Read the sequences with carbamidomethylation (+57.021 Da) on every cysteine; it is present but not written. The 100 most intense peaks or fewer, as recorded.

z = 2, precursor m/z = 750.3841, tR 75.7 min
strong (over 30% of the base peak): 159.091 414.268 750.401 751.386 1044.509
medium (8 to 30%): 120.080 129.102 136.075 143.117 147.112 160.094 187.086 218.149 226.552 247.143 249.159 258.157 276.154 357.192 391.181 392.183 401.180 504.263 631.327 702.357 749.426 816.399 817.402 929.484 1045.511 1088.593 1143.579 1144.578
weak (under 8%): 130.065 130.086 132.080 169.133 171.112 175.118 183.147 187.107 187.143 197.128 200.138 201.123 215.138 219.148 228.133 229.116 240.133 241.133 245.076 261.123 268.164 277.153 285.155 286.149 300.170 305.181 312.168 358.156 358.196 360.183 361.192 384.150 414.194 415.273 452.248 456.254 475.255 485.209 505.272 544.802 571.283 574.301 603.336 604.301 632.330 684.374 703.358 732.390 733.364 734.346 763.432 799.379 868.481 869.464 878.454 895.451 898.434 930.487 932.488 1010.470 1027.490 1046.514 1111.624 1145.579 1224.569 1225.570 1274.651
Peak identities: 129.102: y1-H2O, 130.086: y1-NH3, 143.117: a2, 147.112: y1, 159.091: immonium W, 160.094: immonium W M+1, 169.133: internal PV-CO, 171.112: b2, 197.128: internal PV, 200.138: y2-H2O, 201.123: y2-NH3, 218.149: y2, 228.133: internal LN, 229.116: internal DL, 268.164: internal PVA, 300.170: internal LW, 357.192: b3, 358.196: b3 M+1, 401.180: internal WVD, 414.194: internal DLNA, 414.268: y4, 415.273: y4 M+1, 456.254: b4, 571.283: b5, 574.301: y5, 631.327: y6, 632.330: y6 M+1, 684.374: b6, 702.357: y7, 703.358: y7 M+1, 799.379: y8-NH3, 816.399: y8, 817.402: y8 M+1, 929.484: y9, 930.487: y9 M+1, 1027.490: y10-NH3, 1044.509: y10, 1045.511: y10 M+1, 1046.514: y10 M+2, 1143.579: y11, 1144.578: y11 M+1, 1145.579: y11 M+2
Leading candidate: GLWVDLNAGCPVAK
ID confidence: very strong, 99%
Precursor mass error: -4.4 ppm | Matched intensity: 53% | Species: Fervidobacterium pennivorans

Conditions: organism=Fervidobacterium pennivorans DSM 9078. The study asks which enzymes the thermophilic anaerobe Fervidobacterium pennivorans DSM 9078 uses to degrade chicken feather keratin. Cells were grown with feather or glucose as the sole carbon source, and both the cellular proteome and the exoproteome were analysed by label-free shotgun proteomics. Sample details: strain: DSM 9078; genome: CP003260. The proteins had been digested by trypsin. Measured on Orbitrap Exploris 480.